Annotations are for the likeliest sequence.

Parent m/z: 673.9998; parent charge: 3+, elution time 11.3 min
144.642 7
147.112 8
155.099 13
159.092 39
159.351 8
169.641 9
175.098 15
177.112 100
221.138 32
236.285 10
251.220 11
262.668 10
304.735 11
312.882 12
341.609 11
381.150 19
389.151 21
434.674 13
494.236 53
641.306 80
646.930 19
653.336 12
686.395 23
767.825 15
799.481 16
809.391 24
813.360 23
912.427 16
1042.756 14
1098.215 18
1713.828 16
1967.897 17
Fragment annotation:
147.11  y1
653.34  y5
813.36  y6
912.43  y7
381.15  b3
494.24  b4
641.31  b5
809.39  b7
159.09  immonium W
Candidate: (cam)-AHDLFPALWVC(cam)DLFMK
Probability correct: 70%
Other candidates: something else, probability 30%

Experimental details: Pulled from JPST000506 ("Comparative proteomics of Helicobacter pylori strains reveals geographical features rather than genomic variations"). The sample: organism: Helicobacter pylori. The digest was prepared with trypsin.